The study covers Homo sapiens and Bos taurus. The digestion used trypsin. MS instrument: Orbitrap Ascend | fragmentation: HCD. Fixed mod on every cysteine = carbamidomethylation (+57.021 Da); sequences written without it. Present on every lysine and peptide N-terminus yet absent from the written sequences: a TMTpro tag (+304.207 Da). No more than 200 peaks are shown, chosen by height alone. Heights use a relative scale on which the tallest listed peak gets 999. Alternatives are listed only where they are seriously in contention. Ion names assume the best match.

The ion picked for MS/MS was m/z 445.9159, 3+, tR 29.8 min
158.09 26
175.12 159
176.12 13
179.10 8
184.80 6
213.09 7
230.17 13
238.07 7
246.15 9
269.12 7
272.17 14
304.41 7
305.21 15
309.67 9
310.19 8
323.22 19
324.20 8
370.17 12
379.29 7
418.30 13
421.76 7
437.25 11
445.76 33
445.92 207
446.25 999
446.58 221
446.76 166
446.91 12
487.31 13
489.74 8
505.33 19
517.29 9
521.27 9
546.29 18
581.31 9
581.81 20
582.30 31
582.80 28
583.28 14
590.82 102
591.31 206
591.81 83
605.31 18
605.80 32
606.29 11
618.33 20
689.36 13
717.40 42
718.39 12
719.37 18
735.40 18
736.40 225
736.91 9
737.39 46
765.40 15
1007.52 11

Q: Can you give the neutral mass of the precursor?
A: Using (m/z − 1.00728) × 3, the mass is 1334.726 Da.

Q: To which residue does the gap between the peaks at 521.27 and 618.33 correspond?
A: The gap equals 97.06 and corresponds to proline (P), which has a residue mass of 97.05.

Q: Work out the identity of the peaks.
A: 175.12 [y1], 521.27 [y4], 618.33 [y5], 309.67 [y5++], 689.36 [y6], 324.20 [b3++], 517.29 [b7++], 581.31 [b8++], 158.09 [y1-NH3], 179.10 [y3-NH3++], 445.92 [parent+++], 305.21 [whole tag], 176.12 [y1 isotope]

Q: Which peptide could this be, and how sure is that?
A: RGEAPFAQR [0.98]

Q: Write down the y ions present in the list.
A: y1, y4, y5 and y6.

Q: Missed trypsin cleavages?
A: The enzyme failed to cut after R1, giving a count of 1.

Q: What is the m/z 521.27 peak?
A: That's y4 at m/z 521.27, in other words the last 4 residues (FAQR), charge 1+.

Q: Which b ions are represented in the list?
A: b3, b7 and b8.